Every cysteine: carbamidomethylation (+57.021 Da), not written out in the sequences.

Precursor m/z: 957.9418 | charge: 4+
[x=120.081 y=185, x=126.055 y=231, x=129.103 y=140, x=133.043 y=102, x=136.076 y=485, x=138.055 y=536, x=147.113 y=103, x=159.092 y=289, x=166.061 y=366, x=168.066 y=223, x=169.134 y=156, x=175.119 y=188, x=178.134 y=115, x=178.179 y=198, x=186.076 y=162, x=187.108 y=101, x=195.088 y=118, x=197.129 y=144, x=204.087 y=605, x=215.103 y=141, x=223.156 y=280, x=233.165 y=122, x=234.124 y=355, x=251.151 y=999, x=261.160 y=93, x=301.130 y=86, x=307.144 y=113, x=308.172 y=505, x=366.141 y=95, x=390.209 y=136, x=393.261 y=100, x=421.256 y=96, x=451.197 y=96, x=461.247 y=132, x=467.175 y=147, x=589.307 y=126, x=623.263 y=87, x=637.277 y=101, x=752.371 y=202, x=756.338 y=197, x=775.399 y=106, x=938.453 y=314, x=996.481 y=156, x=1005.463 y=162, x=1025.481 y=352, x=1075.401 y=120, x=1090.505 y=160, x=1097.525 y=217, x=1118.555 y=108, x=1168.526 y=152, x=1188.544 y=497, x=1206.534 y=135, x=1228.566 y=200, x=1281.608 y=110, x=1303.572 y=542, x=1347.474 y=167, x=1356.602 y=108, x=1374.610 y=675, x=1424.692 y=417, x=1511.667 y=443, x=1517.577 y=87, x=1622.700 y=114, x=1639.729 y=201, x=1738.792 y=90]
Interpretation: LHGLGPEDEGIYHCAPSAWVQHADYSWYQAGSAR
How sure: very high
Also possible: none close
PTMs: only the fixed ones
Precursor mass error: +5.4 ppm
Matched intensity: 55%
Cleavages seen: 20 of 33
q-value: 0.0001
Organism: Mus musculus
Order not shown by the fragments: L1-H2, G5-G10, H13-A15, P16-W19, G31-A33
Identified fragments:
[x=120.081 y=185 ?, x=126.055 y=231 ?, x=129.103 y=140 ?, x=133.043 y=102 C(cam) immonium, x=136.076 y=485 Y immonium, x=138.055 y=536 ?, x=147.113 y=103 ?, x=159.092 y=289 W immonium, x=166.061 y=366 ?, x=168.066 y=223 ?, x=169.134 y=156 ?, x=175.119 y=188 y1, x=178.134 y=115 ?, x=178.179 y=198 ?, x=186.076 y=162 ?, x=187.108 y=101 ?, x=195.088 y=118 int(HG), x=197.129 y=144 ?, x=204.087 y=605 ?, x=215.103 y=141 ?, x=223.156 y=280 a2, x=233.165 y=122 ?, x=234.124 y=355 ?, x=251.151 y=999 b2, x=261.160 y=93 ?, x=301.130 y=86 int(YH), x=307.144 y=113 ?, x=308.172 y=505 b3, x=366.141 y=95 ?, x=390.209 y=136 y4, x=393.261 y=100 a4, x=421.256 y=96 b4, x=451.197 y=96 ?, x=461.247 y=132 y5, x=467.175 y=147 ?, x=589.307 y=126 y6, x=623.263 y=87 ?, x=637.277 y=101 ?, x=752.371 y=202 y7, x=756.338 y=197 y13^2+, x=775.399 y=106 ?, x=938.453 y=314 y8, x=996.481 y=156 ?, x=1005.463 y=162 b10, x=1025.481 y=352 y9, x=1075.401 y=120 ?, x=1090.505 y=160 y19^2+, x=1097.525 y=217 ?, x=1118.555 y=108 b11, x=1168.526 y=152 ?, x=1188.544 y=497 y10, x=1206.534 y=135 ?, x=1228.566 y=200 ?, x=1281.608 y=110 b12, x=1303.572 y=542 y11, x=1347.474 y=167 ?, x=1356.602 y=108 y12-H2O, x=1374.610 y=675 y12, x=1424.692 y=417 ?, x=1511.667 y=443 y13, x=1517.577 y=87 ?, x=1622.700 y=114 y14-NH3, x=1639.729 y=201 y14, x=1738.792 y=90 y15]

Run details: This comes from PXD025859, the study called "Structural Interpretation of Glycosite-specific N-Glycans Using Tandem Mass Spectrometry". Experimental condition: organism: Mus musculus; material: brain; treatment: hexosaminidase. Digestion enzyme: trypsin. Precursors were fragmented using HCD; instrument: Orbitrap Fusion Lumos.